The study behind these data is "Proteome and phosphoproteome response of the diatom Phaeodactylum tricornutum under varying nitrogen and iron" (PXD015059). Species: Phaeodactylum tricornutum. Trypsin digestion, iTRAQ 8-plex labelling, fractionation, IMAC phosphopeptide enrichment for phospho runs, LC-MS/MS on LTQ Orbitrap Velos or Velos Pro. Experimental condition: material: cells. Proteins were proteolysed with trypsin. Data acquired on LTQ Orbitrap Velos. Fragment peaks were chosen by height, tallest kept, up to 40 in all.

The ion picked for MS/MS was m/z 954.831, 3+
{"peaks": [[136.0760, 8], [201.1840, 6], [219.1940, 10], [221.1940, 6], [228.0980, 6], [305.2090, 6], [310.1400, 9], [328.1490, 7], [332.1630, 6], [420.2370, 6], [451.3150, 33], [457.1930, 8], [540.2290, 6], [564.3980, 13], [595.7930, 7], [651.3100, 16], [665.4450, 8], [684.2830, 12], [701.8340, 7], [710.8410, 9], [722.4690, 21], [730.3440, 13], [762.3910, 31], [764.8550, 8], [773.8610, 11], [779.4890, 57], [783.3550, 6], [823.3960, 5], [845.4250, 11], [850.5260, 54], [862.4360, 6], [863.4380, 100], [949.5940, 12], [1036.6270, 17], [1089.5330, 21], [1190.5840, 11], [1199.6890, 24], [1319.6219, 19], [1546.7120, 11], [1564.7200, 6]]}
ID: [iTRAQ8plex]-DEGGVTPETETGSVYSVAGGTIK[iTRAQ8plex] (firm, 99%)
Mods: an iTRAQ 8-plex tag on the N-terminus and an iTRAQ 8-plex tag on K23 | Formula: C109[13C]14H200N30[15N]2O45 | Calculated monoisotopic mass: 2861.4756 Da | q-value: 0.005 | Protein: Uncharacterized protein (PHATRDRAFT_47571, B7G449) | Location: 237-259 | Cleavage: one end was not made by the enzyme
Peak annotations: b6 863.44, y5 779.49, y6 850.53, y1 451.32, b5 762.39, y9 1199.69, b8 1089.53, y4 722.47, b10 1319.62, y8 1036.63, y2 564.40, y7 949.59, b13-H2O 1546.71, b9 1190.58, b6-H2O 845.43, int TPE-H2O 310.14, y3 665.45, int PETE 457.19, Imm-Y 136.08, int TPE 328.15, b13 1564.72, b1 420.24, intact tag 305.21